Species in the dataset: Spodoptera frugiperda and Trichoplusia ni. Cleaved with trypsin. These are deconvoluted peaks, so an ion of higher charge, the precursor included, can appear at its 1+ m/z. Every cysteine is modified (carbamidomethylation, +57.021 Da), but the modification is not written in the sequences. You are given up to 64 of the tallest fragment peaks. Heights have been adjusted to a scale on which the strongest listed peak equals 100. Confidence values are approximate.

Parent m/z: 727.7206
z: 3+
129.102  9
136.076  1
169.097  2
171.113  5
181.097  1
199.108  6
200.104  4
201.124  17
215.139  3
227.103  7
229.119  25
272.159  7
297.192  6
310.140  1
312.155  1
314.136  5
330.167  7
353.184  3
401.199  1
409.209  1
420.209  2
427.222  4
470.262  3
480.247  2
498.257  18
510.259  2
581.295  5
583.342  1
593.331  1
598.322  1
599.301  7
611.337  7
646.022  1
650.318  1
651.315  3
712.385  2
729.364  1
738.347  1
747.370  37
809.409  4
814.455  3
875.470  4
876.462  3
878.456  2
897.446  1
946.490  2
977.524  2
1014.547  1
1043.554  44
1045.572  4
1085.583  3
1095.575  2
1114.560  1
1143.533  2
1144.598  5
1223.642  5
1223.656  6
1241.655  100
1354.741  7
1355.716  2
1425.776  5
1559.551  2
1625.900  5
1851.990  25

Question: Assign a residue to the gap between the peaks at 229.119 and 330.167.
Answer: The residue matching the gap of 101.048 is threonine (T), residue mass 101.048.

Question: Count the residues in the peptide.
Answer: It contains 21 residues.

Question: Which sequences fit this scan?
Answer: VETPESLAIPTPAKPVMSGEK
Conf.: very strong

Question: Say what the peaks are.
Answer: 129.102 -> y1-18 | 169.097 -> int(PA) | 171.113 -> int(TP-28) | 181.097 -> int(TP-18) | 199.108 -> int(TP) | 201.124 -> a2 | 227.103 -> int(PE) | 229.119 -> b2 | 272.159 -> int(SLA) | 297.192 -> int(PAK) | 312.155 -> b3-18 | 314.136 -> int(PES) | 330.167 -> b3 | 409.209 -> b4-18 | 420.209 -> y4 | 427.222 -> b4 | 498.257 -> int(PESLA) | 611.337 -> int(PESLAI) | 650.318 -> y6 | 729.364 -> y7-18 | 747.370 -> y7 | 809.409 -> b8-18 | 875.470 -> y8 | 1043.554 -> y10 | 1144.598 -> y11 | 1223.642 -> y12-18 | 1241.655 -> y12 | 1354.741 -> y13 | 1425.776 -> y14 | 1625.900 -> y16 | 1851.990 -> y18

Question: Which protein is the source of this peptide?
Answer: G-patch domain and KOW motifs-containing protein (LOC113503309, A0A7E5WLG1, Trichoplusia ni), residues 120 to 140.

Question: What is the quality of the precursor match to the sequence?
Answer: A theoretical m/z of 727.7206 puts the error at 0.0 ppm.

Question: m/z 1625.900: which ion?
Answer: m/z 1625.900 is assigned as y16, that is, the last 16 residues (SLAIPTPAKPVMSGEK), charge 1+.